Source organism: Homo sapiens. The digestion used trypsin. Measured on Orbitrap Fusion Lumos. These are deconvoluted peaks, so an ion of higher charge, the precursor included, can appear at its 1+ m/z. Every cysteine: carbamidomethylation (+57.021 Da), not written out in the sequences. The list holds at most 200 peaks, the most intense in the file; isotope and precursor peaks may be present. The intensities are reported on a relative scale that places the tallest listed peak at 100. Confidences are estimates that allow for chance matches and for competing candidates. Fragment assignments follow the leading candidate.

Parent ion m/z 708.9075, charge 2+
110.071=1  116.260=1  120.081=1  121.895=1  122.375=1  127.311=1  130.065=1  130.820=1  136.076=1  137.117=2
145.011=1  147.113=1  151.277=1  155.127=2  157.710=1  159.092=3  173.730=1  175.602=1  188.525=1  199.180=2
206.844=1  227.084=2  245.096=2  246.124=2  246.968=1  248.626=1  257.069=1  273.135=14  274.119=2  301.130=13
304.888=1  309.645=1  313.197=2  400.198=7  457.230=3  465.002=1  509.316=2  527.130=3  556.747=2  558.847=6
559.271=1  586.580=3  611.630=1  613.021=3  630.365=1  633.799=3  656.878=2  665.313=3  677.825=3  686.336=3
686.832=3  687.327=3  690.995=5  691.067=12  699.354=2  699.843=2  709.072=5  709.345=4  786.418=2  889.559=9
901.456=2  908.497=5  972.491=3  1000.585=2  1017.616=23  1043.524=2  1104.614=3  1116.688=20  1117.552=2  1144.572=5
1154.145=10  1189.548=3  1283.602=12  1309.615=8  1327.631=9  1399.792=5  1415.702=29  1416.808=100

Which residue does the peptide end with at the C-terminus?
K = lysine.

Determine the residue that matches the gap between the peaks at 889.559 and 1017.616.
Observed difference: 128.057. Matching residue: glutamine (Q). Residue mass: 128.059.

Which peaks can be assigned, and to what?
y1 +K[+8.0142]	155.127
y3 +SA	313.197
y5 +PV	509.316
y8 +TLR[+10.0083]	889.559
y9 +Q	1017.616
y10 +V	1116.688
y10 2+	558.847
b2 +NW	301.130
b3 +V	400.198
b7	908.497
b9 +PV	1104.614
y1-H2O	137.117
y9-NH3	1000.585
a2	273.135
parent	1416.808
imm. W	159.092

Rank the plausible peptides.
NWVQTLR[+10.0083]PVSAK[+8.0142]
Probability: 99%

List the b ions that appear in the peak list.
b2, b3, b7 and b9.

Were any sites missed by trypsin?
Count: 0.

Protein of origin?
Tripeptidyl-peptidase 2 (TPP2, P29144), residues 792 to 803.

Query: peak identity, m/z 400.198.
m/z 400.198 is b3: the first 3 residues (NWV), charge 1+.